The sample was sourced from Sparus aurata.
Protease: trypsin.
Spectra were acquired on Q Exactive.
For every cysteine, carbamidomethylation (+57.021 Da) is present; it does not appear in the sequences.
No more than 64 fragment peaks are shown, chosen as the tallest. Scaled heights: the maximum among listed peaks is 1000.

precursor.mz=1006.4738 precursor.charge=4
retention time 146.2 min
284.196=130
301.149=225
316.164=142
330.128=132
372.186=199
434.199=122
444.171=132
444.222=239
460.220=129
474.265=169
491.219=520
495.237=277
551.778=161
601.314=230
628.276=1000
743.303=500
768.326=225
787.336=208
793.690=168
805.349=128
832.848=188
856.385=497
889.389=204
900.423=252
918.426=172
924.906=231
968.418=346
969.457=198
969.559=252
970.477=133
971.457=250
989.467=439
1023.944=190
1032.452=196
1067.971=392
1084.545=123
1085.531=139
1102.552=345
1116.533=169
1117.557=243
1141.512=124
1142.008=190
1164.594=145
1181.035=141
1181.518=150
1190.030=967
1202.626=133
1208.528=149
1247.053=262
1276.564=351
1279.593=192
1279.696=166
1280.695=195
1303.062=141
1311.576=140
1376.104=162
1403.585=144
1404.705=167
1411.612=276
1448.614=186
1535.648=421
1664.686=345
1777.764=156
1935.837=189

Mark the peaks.
- 434.20: y4+
- 491.22: y5+
- 628.28: y6+
- 743.30: y7+
- 856.39: y8+
- 1116.53: y10+
- 1276.56: y11+
- 1448.61: y13+
- 1535.65: y14+
- 768.33: y14++
- 1664.69: y15+
- 832.85: y15++
- 1777.76: y16+
- 889.39: y16++
- 924.91: y17++
- 1935.84: y18+
- 968.42: y18++
- 1032.45: y19++
- 1067.97: y20++
- 1141.51: y21++
- 1190.03: y22++
- 793.69: y22+++
- 1247.05: y23++
- 1311.58: y24++
- 1376.10: y25++
- 1411.61: y26++
- 301.15: b3+
- 372.19: b4+
- 805.35: b9+
- 918.43: b10+
- 989.47: b11+
- 1102.55: b12+
- 1023.94: y19-NH3++
- 1181.04: y22-H2O++
- 1181.52: y22-NH3++
- 1303.06: y24-NH3++
- 787.34: b9-H2O+
- 900.42: b10-H2O+
- 971.46: b11-H2O+
- 1084.55: b12-H2O+
- 1085.53: b12-NH3+
- 284.20: internal ALV
- 316.16: internal PFA
- 330.13: internal AEE
- 444.17: internal AEEN
- 444.22: internal PFAQ
- 1142.01: y21++ isotope

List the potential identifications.
1) VSNASGGMTIALVAEENPFAQSALESGDCFILDHGSDGR 0.90

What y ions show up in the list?
y4, y5, y6, y7, y8, y10, y11, y13, y14, y15, y16, y17, y18, y19, y20, y21, y22, y23, y24, y25 and y26.

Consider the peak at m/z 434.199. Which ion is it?
mz=434.199; ion=y4+; description=the last 4 residues (SDGR), charge 1+

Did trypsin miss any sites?
It has none.

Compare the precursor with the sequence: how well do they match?
The computed m/z is 1006.4678; the error is therefore +5.9 ppm.